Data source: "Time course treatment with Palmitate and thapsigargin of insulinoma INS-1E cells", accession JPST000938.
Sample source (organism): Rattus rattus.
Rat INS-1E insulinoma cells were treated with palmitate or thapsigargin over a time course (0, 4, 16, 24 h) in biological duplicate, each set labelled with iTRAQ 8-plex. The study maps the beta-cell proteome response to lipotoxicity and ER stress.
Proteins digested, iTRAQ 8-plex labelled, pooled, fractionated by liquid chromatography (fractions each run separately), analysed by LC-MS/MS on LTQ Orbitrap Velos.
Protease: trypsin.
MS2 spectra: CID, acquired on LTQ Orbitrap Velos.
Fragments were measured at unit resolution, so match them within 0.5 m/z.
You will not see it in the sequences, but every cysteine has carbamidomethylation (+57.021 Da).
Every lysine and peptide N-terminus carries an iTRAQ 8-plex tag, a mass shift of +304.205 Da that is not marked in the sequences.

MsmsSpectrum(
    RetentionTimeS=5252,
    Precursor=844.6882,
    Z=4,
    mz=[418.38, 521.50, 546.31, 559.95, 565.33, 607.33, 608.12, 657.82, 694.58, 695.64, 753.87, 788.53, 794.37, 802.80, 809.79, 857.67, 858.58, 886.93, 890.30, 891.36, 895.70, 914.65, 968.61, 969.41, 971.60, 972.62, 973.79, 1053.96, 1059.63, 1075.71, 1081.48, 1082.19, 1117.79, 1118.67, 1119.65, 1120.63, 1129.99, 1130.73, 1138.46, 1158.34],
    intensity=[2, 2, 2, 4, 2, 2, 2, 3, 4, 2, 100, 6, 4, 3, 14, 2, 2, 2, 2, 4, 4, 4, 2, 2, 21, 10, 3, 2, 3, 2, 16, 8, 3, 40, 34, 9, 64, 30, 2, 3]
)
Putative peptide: LFEYGGFPPEANYLFLGDYVDRGK (probable)
Modified residues: only the fixed ones | Calculated monoisotopic mass: 3374.7437 Da | Error: -5.9 ppm | Matched intensity: 75% | Backbone bonds with an ion: 9 of 23 | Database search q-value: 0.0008 | Measured neutral mass: 3374.724 Da
Peaks accounted for: 753.87 y(17)+++; 1129.99 y(17)++; 1118.67 b(7); 1119.65 b(7) iso1; 971.60 b(6); 1081.48 y(16)++; 972.62 b(6) iso1; 1082.19 b(16)++; 694.58 b(3); 895.70 b(13)++; 914.65 b(5); 802.80 y(18)+++; 607.33 y(8)++; 418.38 b(1); 565.33 b(2); 695.64 b(3) iso1